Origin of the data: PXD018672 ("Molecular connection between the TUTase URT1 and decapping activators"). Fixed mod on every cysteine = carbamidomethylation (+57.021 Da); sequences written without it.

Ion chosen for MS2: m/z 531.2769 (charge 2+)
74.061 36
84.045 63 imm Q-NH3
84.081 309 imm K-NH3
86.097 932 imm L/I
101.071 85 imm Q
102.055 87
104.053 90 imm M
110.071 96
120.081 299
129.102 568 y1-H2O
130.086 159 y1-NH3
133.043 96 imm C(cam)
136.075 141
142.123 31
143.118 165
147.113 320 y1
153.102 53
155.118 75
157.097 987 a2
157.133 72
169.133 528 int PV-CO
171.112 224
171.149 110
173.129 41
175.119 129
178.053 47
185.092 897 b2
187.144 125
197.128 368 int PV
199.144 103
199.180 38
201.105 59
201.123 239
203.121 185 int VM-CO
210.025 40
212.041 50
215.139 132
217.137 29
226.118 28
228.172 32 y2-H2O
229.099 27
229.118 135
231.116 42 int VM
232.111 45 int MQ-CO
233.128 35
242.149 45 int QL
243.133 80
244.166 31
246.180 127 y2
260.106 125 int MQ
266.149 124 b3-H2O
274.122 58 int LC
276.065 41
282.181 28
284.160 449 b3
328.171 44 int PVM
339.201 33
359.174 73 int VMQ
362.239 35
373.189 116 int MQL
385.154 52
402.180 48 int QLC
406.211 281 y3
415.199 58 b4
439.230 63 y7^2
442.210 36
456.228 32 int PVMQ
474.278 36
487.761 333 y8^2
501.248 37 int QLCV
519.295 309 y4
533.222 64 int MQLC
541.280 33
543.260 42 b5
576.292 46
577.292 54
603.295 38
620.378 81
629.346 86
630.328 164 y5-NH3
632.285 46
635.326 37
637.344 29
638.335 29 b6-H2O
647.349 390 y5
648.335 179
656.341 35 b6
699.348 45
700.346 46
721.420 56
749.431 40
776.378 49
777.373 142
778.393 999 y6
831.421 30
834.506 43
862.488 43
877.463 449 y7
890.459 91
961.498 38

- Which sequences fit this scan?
  #1 SPVMQLCVK (99%)

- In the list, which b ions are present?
  b2, b3, b4, b5 and b6.

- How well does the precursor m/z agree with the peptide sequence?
  theoretical_mz=531.2777; error=-1.6 ppm.